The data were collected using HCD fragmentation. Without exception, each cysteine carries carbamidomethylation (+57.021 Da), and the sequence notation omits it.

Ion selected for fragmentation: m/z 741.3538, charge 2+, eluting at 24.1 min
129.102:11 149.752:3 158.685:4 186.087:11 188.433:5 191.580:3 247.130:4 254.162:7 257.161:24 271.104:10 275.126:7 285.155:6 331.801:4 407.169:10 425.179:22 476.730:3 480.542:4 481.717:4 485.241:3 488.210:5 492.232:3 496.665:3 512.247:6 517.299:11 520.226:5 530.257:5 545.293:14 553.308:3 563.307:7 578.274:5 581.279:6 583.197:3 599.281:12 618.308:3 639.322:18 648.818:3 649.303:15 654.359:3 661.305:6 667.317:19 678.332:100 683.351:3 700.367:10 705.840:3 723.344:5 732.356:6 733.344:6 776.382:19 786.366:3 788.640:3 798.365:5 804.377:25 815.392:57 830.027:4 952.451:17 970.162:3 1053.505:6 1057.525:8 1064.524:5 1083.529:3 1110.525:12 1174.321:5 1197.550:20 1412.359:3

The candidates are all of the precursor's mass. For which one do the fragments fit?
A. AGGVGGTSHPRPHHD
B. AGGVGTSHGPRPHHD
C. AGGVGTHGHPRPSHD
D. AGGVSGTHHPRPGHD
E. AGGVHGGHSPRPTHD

Final answer: D, AGGVSGTHHPRPGHD. Series b and y, matched ions: 9 for A, 13 for B, 7 for C, 19 for D and 7 for E.

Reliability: high, 99%
Annotated peaks:
- b_3, 186.09
- internal HH-CO, 247.13
- internal PR, 254.16
- a_4, 257.16
- y_2, 271.10
- internal HH, 275.13
- b_4, 285.16
- y_4-H2O, 407.17
- y_4, 425.18
- y_8++, 476.73
- b_7-H2O, 512.25
- b_7, 530.26
- internal PRPGH, 545.29
- y_5, 581.28
- y_11++, 599.28
- a_8, 639.32
- y_12++, 648.82
- b_8-H2O, 649.30
- y_6-NH3, 661.31
- b_8, 667.32
- y_6, 678.33
- y_14++, 705.84
- prec-H2O++, 732.36
- a_9, 776.38
- b_9-H2O, 786.37
- y_7-NH3, 798.37
- b_9, 804.38
- y_7, 815.39
- y_8, 952.45
- y_9, 1053.51
- b_11, 1057.53
- y_10, 1110.53
- y_11, 1197.55